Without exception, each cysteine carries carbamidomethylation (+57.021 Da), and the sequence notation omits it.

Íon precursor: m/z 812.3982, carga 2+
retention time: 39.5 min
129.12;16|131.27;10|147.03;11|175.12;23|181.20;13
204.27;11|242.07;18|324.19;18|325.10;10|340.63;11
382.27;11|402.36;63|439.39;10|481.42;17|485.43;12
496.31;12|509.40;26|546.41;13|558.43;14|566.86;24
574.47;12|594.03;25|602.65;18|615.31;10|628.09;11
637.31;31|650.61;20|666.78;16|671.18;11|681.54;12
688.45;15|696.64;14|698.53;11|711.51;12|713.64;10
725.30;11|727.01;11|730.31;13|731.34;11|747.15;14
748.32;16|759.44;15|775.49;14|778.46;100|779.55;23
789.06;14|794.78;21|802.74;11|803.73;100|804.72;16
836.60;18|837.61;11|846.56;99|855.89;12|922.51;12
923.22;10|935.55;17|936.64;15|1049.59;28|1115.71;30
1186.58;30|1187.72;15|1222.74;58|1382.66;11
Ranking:
* [Gln->pyro-Glu]-QRGALPGDASGNDNLR 0.99
Modifications: cyclisation to pyroglutamate on the N-terminus | Error: +3.5 ppm | Bonds covered: 7 of 15 | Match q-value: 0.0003 | Protein match: Urease subunit alpha (ureC, A0AAX3W9K3) | Protein positions: 391-406 | Precursor neutral mass: 1622.782 Da | Residues whose order the peaks leave open: Q1-G3, A4-L5, P6-D8, G11-D13, N14-L15
Peak assignments:
* 175.12 = y1
* 402.36 = y3
* 481.42 = a5 or y9++
* 509.40 = b5
* 558.43 = y11++
* 650.61 = y13++
* 688.45 = y6
* 775.49 = y7
* 778.46 = b8
* 779.55 = b8 M+1
* 803.73 = prec-H2O++
* 846.56 = y8
* 1115.71 = y11
* 1222.74 = b13

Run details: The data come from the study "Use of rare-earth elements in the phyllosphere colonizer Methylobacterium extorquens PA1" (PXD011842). The biological material was derived from Methylorubrum extorquens PA1. Sample conditions: strain: PA1; material: bacterial cells. Protease used: trypsin. Instrument = Orbitrap Fusion; fragmentation = HCD. Expect fragment mass errors of up to 0.5 m/z.